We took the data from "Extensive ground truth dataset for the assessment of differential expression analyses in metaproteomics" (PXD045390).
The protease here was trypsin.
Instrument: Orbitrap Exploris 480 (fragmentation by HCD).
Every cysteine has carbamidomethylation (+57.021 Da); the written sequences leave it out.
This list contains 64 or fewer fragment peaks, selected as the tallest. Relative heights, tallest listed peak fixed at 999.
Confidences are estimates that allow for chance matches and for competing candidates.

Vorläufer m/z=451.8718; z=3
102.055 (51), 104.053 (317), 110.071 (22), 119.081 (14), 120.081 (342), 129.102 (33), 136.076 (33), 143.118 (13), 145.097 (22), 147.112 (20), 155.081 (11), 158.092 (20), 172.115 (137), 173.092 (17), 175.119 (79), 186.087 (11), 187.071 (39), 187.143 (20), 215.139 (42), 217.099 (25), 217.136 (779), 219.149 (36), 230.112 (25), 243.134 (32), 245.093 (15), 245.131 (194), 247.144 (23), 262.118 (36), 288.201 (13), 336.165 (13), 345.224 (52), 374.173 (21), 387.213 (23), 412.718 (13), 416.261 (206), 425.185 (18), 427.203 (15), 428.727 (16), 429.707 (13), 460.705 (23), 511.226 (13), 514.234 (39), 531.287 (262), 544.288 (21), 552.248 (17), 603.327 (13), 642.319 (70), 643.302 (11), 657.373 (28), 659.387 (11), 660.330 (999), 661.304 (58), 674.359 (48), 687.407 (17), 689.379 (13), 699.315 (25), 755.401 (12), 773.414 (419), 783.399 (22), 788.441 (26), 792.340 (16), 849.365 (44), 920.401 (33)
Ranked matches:
1) FNATAGMFSHDR, confident, 99%
Calculated monoisotopic mass: 1352.5932 Da; Precursor mass error: +0.3 ppm; Intensity explained: 22%; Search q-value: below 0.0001; Precursor neutral mass: 1352.594 Da
Assignments:
ion	m/z
y1	175.119
y3	427.203
y4	514.234
y5	661.304
y6	792.340
y7	849.365
y7^2	425.185
y8	920.401
y8^2	460.705
y9^2	511.226
b2	262.118
y1-NH3	158.092
b2-NH3	245.093
internal-TAG	230.112
Imm-M	104.053
Imm-H	110.071
Imm-F	120.081
Looks chimeric with: MLEDAGLR [z=2] - b2 245.131, y2 288.201, y3 345.224, b3 374.173, y4 416.261, y5 531.287, y6 660.330, y7 773.414